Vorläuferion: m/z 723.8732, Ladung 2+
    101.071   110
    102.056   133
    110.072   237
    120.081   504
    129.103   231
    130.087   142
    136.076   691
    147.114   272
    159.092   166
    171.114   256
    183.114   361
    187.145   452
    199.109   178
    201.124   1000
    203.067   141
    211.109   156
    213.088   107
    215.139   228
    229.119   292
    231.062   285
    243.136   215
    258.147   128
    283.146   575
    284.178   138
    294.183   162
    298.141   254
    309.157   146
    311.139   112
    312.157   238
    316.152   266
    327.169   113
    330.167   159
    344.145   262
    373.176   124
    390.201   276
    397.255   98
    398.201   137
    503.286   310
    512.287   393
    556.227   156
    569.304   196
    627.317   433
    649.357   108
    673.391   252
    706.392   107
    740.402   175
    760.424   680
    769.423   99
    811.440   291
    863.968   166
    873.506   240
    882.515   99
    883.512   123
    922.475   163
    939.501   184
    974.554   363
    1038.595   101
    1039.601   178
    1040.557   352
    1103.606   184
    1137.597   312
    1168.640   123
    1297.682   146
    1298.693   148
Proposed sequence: DDLETISGILNEK (prob. 99%)
Formula: C61H103N15O25; Precursor error: +4.8 ppm; Bonds covered: 9 of 12; Protein's organism: Saccharomyces cerevisiae; Precursor neutral mass: 1445.732 Da; Order taken from the database: G8-I9, N11-E12
Fragment annotation: y1 at 147.114 | y3 at 390.201 | y4 at 503.286 | y6 at 673.391 | y7 at 760.424 | y8 at 873.506 | y9 at 974.554 | y10 at 1103.606 | b2 at 231.062 | b3 at 344.145 | y1-H2O at 129.103 | y1-NH3 at 130.087 | y2-H2O at 258.147 | y3-NH3 at 373.176 | b5-H2O at 556.227 | a2 at 203.067 | a3 at 316.152 | Imm-E at 102.056
Further peaks fit a co-eluting peptide: EVTLDSLLEEGVLDKEIHK [z=3] - b2 at 229.119 | b3 at 330.167 | y3 at 397.255 | y6 at 769.423 | y7 at 882.515 | y9 at 1038.595

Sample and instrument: The sample was taken from Saccharomyces cerevisiae. Experimental condition: material: mitochondria; genotype: fmp40 deletion; method: Orbitrap Exploris 480, DDA positive mode. The protein sample was treated with trypsin for digestion. How were the ions fragmented? By HCD.